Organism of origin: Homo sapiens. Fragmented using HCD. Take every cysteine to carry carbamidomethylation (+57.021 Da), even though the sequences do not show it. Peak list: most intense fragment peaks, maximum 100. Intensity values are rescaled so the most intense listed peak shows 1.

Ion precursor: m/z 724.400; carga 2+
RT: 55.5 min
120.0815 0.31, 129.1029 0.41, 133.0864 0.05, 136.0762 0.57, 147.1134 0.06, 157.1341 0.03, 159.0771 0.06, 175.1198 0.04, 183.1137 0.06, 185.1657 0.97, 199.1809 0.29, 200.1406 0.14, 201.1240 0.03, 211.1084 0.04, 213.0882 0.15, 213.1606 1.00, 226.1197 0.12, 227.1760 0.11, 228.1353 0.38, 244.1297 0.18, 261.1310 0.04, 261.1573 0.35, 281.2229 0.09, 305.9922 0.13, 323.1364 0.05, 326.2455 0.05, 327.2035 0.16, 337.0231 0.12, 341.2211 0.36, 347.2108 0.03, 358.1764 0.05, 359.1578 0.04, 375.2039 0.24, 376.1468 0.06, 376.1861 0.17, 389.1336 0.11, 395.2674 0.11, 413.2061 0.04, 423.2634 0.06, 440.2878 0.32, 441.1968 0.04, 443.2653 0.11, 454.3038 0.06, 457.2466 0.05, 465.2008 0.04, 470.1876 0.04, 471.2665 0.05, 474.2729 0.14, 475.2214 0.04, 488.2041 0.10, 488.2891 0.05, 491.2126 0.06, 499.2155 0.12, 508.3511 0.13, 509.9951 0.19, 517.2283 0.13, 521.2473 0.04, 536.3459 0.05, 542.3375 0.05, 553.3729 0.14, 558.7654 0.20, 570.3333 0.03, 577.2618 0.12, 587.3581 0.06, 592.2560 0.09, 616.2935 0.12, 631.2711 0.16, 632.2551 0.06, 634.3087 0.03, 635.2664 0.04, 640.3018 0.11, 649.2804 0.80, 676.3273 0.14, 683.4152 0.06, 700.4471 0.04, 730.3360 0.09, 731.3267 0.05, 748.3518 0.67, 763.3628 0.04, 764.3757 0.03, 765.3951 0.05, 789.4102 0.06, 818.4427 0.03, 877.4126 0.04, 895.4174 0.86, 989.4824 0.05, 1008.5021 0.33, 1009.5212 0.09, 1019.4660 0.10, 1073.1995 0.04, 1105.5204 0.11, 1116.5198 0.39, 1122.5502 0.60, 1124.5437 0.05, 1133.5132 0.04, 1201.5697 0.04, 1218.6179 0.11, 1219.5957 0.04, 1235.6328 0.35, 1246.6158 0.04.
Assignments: F immonium at 120.0815; int GT at 159.0771; a2 at 185.1657; int LI-CO at 199.1809; int IN-CO at 200.1406; b2 at 213.1606; int LI at 227.1760; int IN at 228.1353; y2-NH3 at 244.1297; y2 at 261.1573; b3 at 326.2455; int LIN at 341.2211; y3-H2O at 358.1764; y3-NH3 at 359.1578; int NLF at 375.2039; y3 at 376.1861; int GTDD at 389.1336; b4-NH3 at 423.2634; b4 at 440.2878; int LINL at 454.3038; int NLFV at 474.2729; int INLF at 488.2891; y4 at 491.2126; b5-NH3 at 536.3459; b5 at 553.3729; y5 at 592.2560; y6-H2O at 631.2711; y6-NH3 at 632.2551; y6 at 649.2804; b6-NH3 at 683.4152; b6 at 700.4471; y7-H2O at 730.3360; y7-NH3 at 731.3267; y7 at 748.3518; y8-H2O at 877.4126; y8 at 895.4174; y9 at 1008.5021; y10-NH3 at 1105.5204; y10 at 1122.5502; y11-NH3 at 1218.6179; y11 at 1235.6328
Best candidate: VLINLFVGTDDKN (prob. 99%)
PTMs: none | Theoretical neutral mass: 1446.7718 Da | Backbone bonds with an ion: 10 of 12 | Protein match: Neprilysin (MME, P08473) | Protein's organism: Homo sapiens | Neutral mass: 1446.785 Da | Order taken from the database: V1-L2, K12-N13
Probably co-isolated: IGYPDDIVSNDNK (2+, m/z 725.35): y1 at 147.1134; y5 at 577.2618; y6 at 676.3273; y7 at 789.4102; y9 at 1019.4660; y10 at 1116.5198